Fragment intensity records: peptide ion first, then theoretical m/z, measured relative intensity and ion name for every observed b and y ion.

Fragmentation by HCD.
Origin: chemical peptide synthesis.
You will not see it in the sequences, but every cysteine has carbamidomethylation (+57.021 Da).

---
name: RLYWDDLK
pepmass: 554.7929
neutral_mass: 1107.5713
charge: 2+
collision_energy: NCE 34
mzs: [962.47, 952.48, 849.39, 839.39, 734.36, 676.33, 619.34, 490.25, 433.26, 375.22, 310.17, 270.19, 260.20, 147.11]
intensities: [10, 1, 100, 1, 20, 1, 4, 1, 5, 5, 1, 2, 30, 28]
ann: ["b7", "y7", "b6", "y6", "b5", "y5", "b4", "y4", "b3", "y3", "b4++", "b2", "y2", "y1"]

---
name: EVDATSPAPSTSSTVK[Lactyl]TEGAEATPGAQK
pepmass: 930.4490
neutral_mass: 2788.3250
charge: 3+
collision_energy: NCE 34
mzs: [1458.74, 1430.66, 1359.68, 1331.60, 1159.56, 1143.52, 1058.51, 1056.48, 961.47, 930.94, 929.47, 872.45, 866.42, 801.41, 771.35, 672.37, 603.26, 601.33, 516.23, 500.28, 415.18, 403.23, 346.21, 344.15, 275.17, 229.12, 147.11]
intensities: [2, 2, 13, 1, 21, 2, 11, 1, 1, 5, 24, 7, 2, 10, 5, 10, 5, 20, 5, 100, 5, 5, 5, 7, 7, 5, 3]
ann: ["y14", "b15", "y13", "b14", "y12", "b12", "y11", "b11", "y19++", "b18++", "y10", "y9", "b17++", "y8", "b8", "y7", "b6", "y6", "b5", "y5", "b4", "y4", "y3", "b3", "y2", "b2", "y1"]

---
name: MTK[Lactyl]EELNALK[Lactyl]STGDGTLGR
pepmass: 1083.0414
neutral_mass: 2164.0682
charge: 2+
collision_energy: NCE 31
mzs: [1990.96, 1932.99, 1732.87, 1719.81, 1662.79, 1603.83, 1474.79, 1389.69, 1361.70, 1302.66, 1247.66, 1176.62, 1102.54, 1063.54, 1017.52, 989.46, 967.00, 918.42, 910.93, 863.42, 860.41, 804.38, 776.39, 737.90, 695.35, 691.30, 681.35, 675.34, 618.32, 562.25, 532.27, 503.29, 446.27, 433.21, 432.21, 345.22, 233.10, 232.14, 175.12]
intensities: [1, 1, 12, 1, 1, 19, 24, 1, 51, 3, 39, 54, 9, 77, 3, 21, 1, 6, 1, 100, 1, 9, 33, 1, 1, 14, 1, 38, 10, 16, 1, 38, 5, 21, 1, 15, 2, 28, 9]
ann: ["b18", "y17", "y16", "b15", "b14", "y15", "y14", "b11", "y13", "b10", "y12", "y11", "b9", "y10", "y18++", "b8", "y17++", "b7", "b16++", "y9", "b15++", "b6", "y8", "y14++", "b11++", "b5", "y13++", "y7", "y6", "b4", "y10++", "y5", "y4", "b3", "y9++", "y3", "b2", "y2", "y1"]